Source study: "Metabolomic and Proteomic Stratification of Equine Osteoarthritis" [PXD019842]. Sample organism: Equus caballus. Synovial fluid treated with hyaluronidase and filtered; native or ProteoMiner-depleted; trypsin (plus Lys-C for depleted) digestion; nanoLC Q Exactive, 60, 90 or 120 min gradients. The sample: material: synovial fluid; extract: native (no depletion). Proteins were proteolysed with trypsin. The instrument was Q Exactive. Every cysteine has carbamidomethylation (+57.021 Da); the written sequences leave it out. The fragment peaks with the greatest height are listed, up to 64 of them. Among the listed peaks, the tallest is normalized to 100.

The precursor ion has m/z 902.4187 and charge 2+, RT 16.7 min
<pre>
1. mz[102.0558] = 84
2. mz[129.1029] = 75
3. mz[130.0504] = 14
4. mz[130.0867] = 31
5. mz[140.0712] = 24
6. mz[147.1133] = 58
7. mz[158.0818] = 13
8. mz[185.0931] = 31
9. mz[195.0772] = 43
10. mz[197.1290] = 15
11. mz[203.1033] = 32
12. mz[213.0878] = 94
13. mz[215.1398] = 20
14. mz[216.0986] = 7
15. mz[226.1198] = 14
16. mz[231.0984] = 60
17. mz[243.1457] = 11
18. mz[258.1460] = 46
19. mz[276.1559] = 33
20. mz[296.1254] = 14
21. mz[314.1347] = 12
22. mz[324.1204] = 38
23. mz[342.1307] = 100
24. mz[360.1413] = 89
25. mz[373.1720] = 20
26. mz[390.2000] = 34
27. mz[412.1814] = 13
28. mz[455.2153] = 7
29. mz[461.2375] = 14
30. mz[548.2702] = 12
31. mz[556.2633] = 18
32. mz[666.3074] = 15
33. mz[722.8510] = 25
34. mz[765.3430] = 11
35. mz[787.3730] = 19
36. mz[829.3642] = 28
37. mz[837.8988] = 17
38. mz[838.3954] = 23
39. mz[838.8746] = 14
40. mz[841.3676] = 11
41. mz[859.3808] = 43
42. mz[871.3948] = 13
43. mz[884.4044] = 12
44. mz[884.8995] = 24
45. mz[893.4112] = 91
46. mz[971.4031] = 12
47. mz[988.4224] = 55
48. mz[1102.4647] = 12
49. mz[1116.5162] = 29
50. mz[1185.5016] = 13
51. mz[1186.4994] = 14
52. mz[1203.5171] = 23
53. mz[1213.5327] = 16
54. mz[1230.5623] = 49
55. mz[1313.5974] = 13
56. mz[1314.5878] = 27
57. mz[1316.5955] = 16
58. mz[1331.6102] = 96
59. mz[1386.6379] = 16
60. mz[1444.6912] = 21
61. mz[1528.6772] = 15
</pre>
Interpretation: ETEITNKETSTSANEK, carrying a sodium ion in place of a proton (+21.982 Da) at an undetermined site
Confidence: 0.90
Close rivals: none close
Observed mass: 1802.823 Da
Fragment matches:
147.1133  y1+
276.1559  y2+
390.2000  y3+
461.2375  y4+
548.2702  y5+
988.4224  y9+
1116.5162  y10+
1230.5623  y11+
1331.6102  y12+
666.3074  y12++
1444.6912  y13+
722.8510  y13++
787.3730  y14++
837.8988  y15++
231.0984  b2+
360.1413  b3+
1528.6772  b14+
829.3642  b15++
129.1029  y1-H2O+
130.0867  y1-NH3+
258.1460  y2-H2O+
373.1720  y3-NH3+
971.4031  y9-NH3+
1213.5327  y11-NH3+
1313.5974  y12-H2O+
1314.5878  y12-NH3+
213.0878  b2-H2O+
342.1307  b3-H2O+
455.2153  b4-H2O+
556.2633  b5-H2O+
102.0558  a1+
203.1033  a2+
893.4112  prec-H2O++
197.1290  internal IT-H2O
215.1398  internal IT
216.0986  internal TN
243.1457  internal NK
838.3954  y15++ isotope